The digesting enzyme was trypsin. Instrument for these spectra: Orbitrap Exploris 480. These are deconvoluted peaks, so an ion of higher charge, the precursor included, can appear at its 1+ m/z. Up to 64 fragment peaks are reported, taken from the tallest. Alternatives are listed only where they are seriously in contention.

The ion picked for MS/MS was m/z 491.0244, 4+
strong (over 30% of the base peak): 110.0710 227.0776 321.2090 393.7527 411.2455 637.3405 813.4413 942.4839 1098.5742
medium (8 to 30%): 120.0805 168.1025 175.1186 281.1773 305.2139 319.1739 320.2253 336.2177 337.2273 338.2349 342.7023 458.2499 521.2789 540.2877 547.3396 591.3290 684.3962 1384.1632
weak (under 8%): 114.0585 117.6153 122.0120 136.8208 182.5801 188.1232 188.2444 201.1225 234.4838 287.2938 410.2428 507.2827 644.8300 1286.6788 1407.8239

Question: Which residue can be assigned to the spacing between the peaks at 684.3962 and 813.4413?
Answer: The match is glutamate (E): gap 129.0451, residue mass 129.0426.

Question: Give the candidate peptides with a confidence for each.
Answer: [+304.2071]-ELHEEVGLLPEHVR
Posterior probability: 0.99

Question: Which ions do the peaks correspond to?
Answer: 110.0710 -> imm(H), 175.1186 -> y1, 305.2139 -> intact tag, 319.1739 -> y5++, 342.7023 -> b3++, 411.2455 -> y3, 521.2789 -> b6++, 540.2877 -> y4, 547.3396 -> b2, 637.3405 -> y5, 684.3962 -> b3, 813.4413 -> b4, 942.4839 -> b5, 1098.5742 -> b7

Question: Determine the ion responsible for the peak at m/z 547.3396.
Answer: The identity of the m/z 547.3396 peak is b2: the first 2 residues (EL), charge 1+.